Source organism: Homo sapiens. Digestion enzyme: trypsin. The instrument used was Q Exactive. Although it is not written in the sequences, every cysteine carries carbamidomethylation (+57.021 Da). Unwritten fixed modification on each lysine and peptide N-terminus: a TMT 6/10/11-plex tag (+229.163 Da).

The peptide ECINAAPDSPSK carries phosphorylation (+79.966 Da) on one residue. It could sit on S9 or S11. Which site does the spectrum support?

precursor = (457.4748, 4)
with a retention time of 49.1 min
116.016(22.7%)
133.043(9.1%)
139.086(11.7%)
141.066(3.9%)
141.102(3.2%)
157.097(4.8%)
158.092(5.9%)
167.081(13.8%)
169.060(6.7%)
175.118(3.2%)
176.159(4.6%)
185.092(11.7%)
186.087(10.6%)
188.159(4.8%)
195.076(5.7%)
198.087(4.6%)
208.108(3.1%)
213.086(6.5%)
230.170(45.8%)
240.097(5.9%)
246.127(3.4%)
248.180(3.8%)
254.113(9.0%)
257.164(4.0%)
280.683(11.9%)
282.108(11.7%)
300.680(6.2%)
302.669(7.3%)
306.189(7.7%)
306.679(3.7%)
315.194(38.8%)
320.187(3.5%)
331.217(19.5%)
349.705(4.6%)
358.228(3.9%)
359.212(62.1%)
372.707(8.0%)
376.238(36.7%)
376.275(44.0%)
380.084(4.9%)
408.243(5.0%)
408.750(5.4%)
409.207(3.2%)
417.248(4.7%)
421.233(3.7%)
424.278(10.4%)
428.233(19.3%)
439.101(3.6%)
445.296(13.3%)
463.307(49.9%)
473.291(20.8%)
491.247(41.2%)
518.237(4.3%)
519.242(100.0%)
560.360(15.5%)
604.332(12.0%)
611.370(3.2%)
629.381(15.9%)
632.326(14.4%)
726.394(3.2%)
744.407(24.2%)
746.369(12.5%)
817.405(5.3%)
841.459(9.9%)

Take y3++ at 280.683, y2 at 463.307 and y3 at 560.360: this evidence fits S9 and not S11. ECINAAPDS[Phospho]PSK, with S9 as the site.

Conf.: confident
Explained peaks: 133.043 = Imm-C(cam) | 157.097 = internal PS-CO | 158.092 = internal NA-CO | 167.081 = internal PS-H2O | 185.092 = internal PS | 186.087 = internal NA | 213.086 = internal PD | 230.170 = tag ion | 280.683 = y3++ | 315.194 = y4-H3PO4++ | 331.217 = a1 | 359.212 = b1 | 372.707 = y5-H3PO4++ | 376.275 = y1 | 380.084 = internal PDS[Phospho] | 421.233 = y6-H3PO4++ | 445.296 = y2-H2O | 463.307 = y2 | 491.247 = a2 | 519.242 = b2 | 560.360 = y3 | 604.332 = a3 | 629.381 = y4-H3PO4 | 632.326 = b3 | 744.407 = y5-H3PO4 | 746.369 = b4 | 817.405 = b5 | 841.459 = y6-H3PO4